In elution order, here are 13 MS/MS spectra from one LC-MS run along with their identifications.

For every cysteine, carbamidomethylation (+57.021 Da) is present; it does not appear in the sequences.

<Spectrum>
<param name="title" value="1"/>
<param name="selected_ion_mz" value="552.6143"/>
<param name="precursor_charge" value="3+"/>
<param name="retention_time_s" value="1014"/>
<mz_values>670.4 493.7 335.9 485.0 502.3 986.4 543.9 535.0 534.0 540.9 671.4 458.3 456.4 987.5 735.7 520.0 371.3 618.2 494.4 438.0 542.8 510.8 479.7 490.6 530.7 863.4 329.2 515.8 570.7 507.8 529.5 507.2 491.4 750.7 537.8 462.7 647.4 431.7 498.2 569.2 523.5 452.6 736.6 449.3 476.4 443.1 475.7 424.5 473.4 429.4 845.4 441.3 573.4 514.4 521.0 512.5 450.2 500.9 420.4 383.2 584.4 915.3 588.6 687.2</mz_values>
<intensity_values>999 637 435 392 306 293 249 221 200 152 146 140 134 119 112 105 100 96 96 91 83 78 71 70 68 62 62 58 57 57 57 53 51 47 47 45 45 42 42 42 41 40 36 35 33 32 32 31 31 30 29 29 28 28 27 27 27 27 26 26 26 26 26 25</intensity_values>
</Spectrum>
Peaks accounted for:
670.4	y6+ or y13++
493.7	b10++
335.9	y6++
485.0	b10-H2O++
502.3	y4+
986.4	b10+
458.3	b9++
987.5	b10+ isotope
520.0	y10++
371.3	y7++
618.2	b6+
573.4	y5+
915.3	b9+
Best hit: SKTETAPEAAPAPTER (prob. 0.90)
Mods: none
Formula: C69H114N20O27
Intensity explained: 53%
Bonds covered: 5 of 15
Species: Trypanosoma brucei

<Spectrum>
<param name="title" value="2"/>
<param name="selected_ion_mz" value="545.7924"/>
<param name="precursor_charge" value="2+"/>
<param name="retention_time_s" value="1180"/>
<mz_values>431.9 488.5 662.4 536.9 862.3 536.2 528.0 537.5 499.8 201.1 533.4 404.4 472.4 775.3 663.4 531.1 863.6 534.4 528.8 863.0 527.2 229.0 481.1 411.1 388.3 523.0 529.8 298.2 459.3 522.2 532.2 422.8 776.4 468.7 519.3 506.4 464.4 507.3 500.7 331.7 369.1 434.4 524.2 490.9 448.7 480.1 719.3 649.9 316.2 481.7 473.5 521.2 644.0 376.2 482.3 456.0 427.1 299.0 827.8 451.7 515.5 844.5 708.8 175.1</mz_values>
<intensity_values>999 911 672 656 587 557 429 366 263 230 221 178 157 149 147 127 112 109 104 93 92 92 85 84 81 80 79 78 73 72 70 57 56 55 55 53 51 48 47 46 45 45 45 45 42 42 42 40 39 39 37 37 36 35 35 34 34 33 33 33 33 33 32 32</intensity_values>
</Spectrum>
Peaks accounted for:
431.9	y7++
488.5	y8++
662.4	y5+
536.9	prec-H2O++
862.3	y7+
201.1	a2+
533.4	y4+
404.4	y3+
775.3	y6+
663.4	y5+ isotope
229.0	b2+
411.1	b4-H2O+
388.3	y6++
298.2	b3-H2O+
776.4	y6+ isotope
316.2	b3+
844.5	y7-H2O+
175.1	y1+
Best hit: DISIEETKR (prob. 0.99)
Mods: none
Formula: C45H79N13O18
Intensity explained: 56%
Bonds covered: 7 of 8
Species: Trypanosoma brucei

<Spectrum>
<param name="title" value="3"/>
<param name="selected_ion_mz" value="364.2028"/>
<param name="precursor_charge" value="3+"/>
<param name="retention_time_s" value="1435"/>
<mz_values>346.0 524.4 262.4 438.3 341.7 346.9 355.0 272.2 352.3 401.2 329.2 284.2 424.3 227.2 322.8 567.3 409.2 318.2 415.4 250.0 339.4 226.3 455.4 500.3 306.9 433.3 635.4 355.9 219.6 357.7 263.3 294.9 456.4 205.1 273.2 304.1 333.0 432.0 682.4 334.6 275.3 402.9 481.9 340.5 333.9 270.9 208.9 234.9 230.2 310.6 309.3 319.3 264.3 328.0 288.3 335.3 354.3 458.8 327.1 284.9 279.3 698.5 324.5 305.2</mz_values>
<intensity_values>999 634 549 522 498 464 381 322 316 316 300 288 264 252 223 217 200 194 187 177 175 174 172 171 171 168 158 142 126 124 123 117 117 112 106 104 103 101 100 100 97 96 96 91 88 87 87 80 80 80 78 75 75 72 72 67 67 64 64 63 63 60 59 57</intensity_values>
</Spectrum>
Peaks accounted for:
524.4	y4+
262.4	y2+
438.3	b4+
341.7	b6++
284.2	b5++
567.3	b5+
409.2	y3+
415.4	b7++
339.4	b3+
226.3	b2+
433.3	y7++
682.4	b6+
481.9	y8++
458.8	b8++
Best hit: KPIVEDFSR (prob. 0.99)
Mods: none
Formula: C49H79N13O15
Intensity explained: 33%
Bonds covered: 8 of 8
Species: Trypanosoma brucei

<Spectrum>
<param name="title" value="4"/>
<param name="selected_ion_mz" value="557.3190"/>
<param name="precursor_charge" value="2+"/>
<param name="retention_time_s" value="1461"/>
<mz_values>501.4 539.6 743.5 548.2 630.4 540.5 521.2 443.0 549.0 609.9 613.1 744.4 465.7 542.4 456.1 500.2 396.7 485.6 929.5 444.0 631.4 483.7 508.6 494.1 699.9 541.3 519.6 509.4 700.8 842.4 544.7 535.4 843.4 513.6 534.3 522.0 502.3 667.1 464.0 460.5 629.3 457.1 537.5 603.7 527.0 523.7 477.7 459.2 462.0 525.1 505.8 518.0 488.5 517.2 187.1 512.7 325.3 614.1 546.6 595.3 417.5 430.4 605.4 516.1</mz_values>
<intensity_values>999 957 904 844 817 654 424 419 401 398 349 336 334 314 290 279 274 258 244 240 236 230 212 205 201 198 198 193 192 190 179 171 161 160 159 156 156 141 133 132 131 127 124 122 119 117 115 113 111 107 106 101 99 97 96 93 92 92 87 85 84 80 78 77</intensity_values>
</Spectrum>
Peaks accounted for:
501.4	y4+
743.5	y6+
548.2	prec-H2O++
630.4	y5+
744.4	y6+ isotope
465.7	y8++
929.5	y8+
631.4	y5+ isotope
842.4	y7+
502.3	y4+ isotope
595.3	b6-H2O+
Best hit: LASVLEPTQR (prob. 0.99)
Mods: none
Formula: C48H84N14O16
Intensity explained: 33%
Bonds covered: 5 of 9
Species: Trypanosoma brucei

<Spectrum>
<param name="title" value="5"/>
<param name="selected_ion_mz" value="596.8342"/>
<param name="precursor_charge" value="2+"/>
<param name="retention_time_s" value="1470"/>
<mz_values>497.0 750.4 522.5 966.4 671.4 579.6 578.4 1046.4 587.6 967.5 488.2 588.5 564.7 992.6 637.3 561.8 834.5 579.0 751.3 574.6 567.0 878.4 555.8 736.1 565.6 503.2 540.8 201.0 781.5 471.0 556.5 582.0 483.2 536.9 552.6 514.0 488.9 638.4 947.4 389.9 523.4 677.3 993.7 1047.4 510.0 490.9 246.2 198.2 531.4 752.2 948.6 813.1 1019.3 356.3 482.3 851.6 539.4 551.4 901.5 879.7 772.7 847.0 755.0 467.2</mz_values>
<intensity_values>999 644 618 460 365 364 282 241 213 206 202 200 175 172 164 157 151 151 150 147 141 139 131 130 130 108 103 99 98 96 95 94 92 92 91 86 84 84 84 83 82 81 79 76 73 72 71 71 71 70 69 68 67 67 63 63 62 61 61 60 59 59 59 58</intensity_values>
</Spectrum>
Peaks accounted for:
497.0	y8++
750.4	y6+
522.5	y4+
671.4	b6+
1046.4	b9+
992.6	y8+
637.3	y5+
834.5	b7+
751.3	y6+ isotope
878.4	y7+
201.0	b2+
638.4	y5+ isotope
947.4	b8+
523.4	y4+ isotope
993.7	y8+ isotope
1047.4	b9+ isotope
246.2	y2+
539.4	b5-NH3+
Best hit: AENKIDYLVK (prob. 0.99)
Mods: none
Formula: C54H89N13O17
Intensity explained: 44%
Bonds covered: 8 of 9
Species: Trypanosoma brucei

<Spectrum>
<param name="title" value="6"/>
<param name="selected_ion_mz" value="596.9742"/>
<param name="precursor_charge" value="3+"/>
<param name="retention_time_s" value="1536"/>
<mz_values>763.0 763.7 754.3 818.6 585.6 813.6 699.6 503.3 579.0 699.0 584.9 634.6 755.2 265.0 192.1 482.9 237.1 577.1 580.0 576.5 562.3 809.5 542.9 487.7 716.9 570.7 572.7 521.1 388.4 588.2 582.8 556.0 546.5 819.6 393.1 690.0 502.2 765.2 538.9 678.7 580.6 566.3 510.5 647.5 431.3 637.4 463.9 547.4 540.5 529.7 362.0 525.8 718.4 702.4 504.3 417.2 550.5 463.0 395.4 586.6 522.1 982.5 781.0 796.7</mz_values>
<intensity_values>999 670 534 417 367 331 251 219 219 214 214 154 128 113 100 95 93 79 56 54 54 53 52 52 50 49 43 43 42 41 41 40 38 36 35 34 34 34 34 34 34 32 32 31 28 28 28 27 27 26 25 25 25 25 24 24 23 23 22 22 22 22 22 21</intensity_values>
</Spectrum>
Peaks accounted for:
763.0	y14++
813.6	y15++
503.3	y10++
699.0	y13++
584.9	y11++
634.6	y12++
265.0	b2+
237.1	a2+
388.4	y3+
546.5	y5+
393.1	b3+
647.5	y6+
718.4	y7+
395.4	y8++
Best hit: YTQEVYSEAATSALKK (prob. 0.99)
Mods: none
Formula: C79H125N19O28
Intensity explained: 37%
Bonds covered: 11 of 15
Species: Trypanosoma brucei

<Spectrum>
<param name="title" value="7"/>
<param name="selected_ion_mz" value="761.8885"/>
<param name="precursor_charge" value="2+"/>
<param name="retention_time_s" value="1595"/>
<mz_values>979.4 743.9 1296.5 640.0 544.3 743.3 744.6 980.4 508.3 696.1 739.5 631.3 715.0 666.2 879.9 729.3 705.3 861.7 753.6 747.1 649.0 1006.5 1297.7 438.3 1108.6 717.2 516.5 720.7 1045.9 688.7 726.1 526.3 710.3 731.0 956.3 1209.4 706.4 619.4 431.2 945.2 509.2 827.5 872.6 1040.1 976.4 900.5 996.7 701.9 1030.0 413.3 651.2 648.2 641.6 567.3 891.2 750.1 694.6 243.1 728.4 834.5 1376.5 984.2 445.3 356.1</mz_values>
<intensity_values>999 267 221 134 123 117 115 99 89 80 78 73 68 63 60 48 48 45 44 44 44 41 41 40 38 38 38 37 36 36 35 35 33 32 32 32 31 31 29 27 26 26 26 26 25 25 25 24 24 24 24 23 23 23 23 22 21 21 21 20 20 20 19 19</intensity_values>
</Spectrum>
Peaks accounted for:
979.4	y9+
1296.5	y12+
640.0	y12-H2O++
544.3	b5+
980.4	y9+ isotope
666.2	y6+
705.3	y13++
649.0	y12++
1297.7	y12+ isotope
438.3	y4+
1108.6	y10+
526.3	b5-H2O+
567.3	y5+
1376.5	b13+
Best hit: LLSTEPESVEAYGK (prob. 0.99)
Mods: none
Formula: C67H107N15O25
Intensity explained: 47%
Bonds covered: 8 of 13

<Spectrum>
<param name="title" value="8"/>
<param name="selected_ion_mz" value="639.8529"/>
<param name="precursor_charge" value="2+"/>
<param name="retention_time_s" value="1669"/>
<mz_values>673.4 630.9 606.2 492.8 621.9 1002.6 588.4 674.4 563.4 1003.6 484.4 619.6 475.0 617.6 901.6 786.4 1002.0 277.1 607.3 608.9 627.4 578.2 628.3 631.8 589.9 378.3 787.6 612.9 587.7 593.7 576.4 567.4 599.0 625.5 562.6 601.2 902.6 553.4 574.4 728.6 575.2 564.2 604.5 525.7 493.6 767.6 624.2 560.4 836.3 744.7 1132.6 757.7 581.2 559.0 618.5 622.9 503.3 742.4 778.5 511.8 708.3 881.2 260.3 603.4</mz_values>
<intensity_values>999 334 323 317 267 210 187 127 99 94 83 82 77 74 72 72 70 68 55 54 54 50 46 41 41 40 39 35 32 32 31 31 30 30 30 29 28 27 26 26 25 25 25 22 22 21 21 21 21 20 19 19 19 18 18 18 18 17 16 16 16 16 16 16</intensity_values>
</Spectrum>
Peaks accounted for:
673.4	y6+
630.9	prec-H2O++
606.2	b5+
1002.6	y9+
588.4	b5-H2O+
674.4	y6+ isotope
1003.6	y9+ isotope
475.0	b4-H2O+
901.6	y8+
786.4	y7+
277.1	b2+
607.3	b5+ isotope
578.2	a5+
378.3	b3+
787.6	y7+ isotope
576.4	y5+
902.6	y8+ isotope
1132.6	b10+
Best hit: LYTDIPSTQLK (prob. 0.99)
Mods: none
Formula: C58H95N13O19
Intensity explained: 59%
Bonds covered: 6 of 10
Species: Trypanosoma brucei

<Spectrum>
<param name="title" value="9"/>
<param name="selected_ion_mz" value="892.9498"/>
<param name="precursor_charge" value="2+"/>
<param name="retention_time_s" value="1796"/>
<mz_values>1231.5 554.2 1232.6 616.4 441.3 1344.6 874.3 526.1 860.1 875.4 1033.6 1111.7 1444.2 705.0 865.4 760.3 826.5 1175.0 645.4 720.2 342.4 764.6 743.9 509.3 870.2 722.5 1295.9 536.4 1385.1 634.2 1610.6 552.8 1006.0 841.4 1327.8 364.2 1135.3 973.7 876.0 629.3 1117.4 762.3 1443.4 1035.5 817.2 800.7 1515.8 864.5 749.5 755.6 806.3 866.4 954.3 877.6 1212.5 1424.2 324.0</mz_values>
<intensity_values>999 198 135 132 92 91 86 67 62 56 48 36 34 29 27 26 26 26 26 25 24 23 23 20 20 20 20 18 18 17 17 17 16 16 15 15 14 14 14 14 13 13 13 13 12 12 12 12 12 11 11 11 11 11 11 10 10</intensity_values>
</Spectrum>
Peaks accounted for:
1231.5	y10+
554.2	b5+
1232.6	y10+ isotope
616.4	y10++
441.3	b4+
1344.6	y11+
526.1	a5+
342.4	b3+
722.5	y12++
Best hit: LVEVIPQCNEIEGER (prob. 0.99)
Mods: only the fixed ones
Formula: C75H125N21O27S
Intensity explained: 63%
Bonds covered: 3 of 14
Species: Trypanosoma brucei

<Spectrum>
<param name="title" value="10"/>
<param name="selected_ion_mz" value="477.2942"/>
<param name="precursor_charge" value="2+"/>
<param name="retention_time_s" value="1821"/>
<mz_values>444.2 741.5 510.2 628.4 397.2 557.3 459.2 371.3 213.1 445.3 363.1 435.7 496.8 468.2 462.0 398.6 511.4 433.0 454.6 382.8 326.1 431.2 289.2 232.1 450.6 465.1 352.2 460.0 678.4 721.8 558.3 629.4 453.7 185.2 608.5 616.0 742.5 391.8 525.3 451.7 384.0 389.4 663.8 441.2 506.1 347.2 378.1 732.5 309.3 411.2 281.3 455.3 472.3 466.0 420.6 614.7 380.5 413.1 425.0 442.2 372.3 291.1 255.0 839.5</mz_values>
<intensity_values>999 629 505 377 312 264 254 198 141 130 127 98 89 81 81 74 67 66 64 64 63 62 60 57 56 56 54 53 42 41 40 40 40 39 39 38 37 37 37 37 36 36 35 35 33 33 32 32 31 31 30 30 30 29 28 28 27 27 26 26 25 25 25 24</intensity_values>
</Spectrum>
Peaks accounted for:
444.2	y4+
741.5	y7+
510.2	b5+
628.4	y6+
397.2	b4+
557.3	y5+
371.3	y7++
213.1	b2+
445.3	y4+ isotope
468.2	prec-H2O++
511.4	b5+ isotope
326.1	b3+
232.1	y2+
558.3	y5+ isotope
629.4	y6+ isotope
185.2	a2+
742.5	y7+ isotope
347.2	y3+
Best hit: VLIAIPDGR (prob. 0.99)
Mods: none
Formula: C43H76N12O12
Intensity explained: 64%
Bonds covered: 6 of 8
Species: Trypanosoma brucei

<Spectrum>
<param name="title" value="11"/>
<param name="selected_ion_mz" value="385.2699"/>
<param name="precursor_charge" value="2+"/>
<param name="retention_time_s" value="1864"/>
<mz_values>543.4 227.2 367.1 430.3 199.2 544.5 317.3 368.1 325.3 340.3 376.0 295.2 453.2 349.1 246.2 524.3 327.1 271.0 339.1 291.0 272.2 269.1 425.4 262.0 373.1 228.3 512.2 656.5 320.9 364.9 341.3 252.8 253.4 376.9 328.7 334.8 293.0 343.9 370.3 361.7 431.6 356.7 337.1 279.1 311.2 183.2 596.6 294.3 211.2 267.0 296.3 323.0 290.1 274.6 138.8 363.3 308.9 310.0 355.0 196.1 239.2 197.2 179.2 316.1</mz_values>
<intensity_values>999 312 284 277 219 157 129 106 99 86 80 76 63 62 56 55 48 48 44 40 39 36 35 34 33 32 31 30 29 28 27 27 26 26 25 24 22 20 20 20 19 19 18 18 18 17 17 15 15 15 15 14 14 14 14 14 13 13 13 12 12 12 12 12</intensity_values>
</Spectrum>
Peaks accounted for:
543.4	y5+
227.2	b2+
430.3	y4+
199.2	a2+
544.5	y5+ isotope
317.3	y3+
340.3	b3+
246.2	y2+
425.4	a4+
656.5	y6+
328.7	y6++
Best hit: LLLLAAR (prob. 0.95)
Mods: none
Formula: C36H68N10O8
Intensity explained: 56%
Bonds covered: 5 of 6

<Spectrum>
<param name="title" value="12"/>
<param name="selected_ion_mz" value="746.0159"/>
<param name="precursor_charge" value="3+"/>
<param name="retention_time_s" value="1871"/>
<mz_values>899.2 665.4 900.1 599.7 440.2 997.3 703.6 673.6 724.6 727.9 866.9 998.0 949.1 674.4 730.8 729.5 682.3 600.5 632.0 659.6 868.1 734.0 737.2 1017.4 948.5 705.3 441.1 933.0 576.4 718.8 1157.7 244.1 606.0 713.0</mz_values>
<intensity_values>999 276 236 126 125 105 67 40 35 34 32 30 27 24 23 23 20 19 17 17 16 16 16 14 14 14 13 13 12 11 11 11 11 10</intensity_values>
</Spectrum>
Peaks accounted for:
899.2	y14++
665.4	y16+++
599.7	y14+++
440.2	b5+
997.3	y16++
703.6	y17+++
729.5	b13++
441.1	b5+ isotope
Best hit: AGDPVPCEM[+15.9949]ALYHCYPIVK (prob. 0.90)
Mods: oxidation on M9
Formula: C99H150N24O29S3
Intensity explained: 71%
Bonds covered: 4 of 18
Species: Trypanosoma brucei

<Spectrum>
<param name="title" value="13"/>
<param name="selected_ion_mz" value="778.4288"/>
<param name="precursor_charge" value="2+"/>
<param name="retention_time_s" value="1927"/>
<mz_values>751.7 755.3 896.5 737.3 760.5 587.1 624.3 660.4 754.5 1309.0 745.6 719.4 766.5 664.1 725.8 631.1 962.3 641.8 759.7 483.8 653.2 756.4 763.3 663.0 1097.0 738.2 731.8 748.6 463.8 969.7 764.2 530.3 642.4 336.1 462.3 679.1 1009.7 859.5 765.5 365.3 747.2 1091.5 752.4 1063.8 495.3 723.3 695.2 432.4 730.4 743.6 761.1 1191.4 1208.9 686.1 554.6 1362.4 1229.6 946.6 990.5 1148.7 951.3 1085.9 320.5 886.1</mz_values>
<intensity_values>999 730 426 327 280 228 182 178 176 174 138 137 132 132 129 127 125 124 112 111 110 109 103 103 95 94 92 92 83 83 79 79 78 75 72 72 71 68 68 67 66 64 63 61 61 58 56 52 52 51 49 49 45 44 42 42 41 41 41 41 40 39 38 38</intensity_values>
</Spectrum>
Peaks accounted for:
755.3	b8-H2O+
896.5	y8+
587.1	y5+
660.4	b7+
766.5	y7-NH3+
756.4	b8-H2O+ isotope
969.7	b10+
530.3	y4+
642.4	b7-H2O+
1009.7	y9+
765.5	y7-H2O+
432.4	a5+
Best hit: ATEASSLIPVGLQNR (prob. 0.90)
Mods: none
Formula: C66H114N20O23
Intensity explained: 29%
Bonds covered: 4 of 14
Species: Trypanosoma brucei

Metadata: Species of origin: Trypanosoma brucei. enzyme=trypsin. Mass spectrometer LTQ Orbitrap, fragmentation CID. Fragment m/z values are accurate only to about 0.5.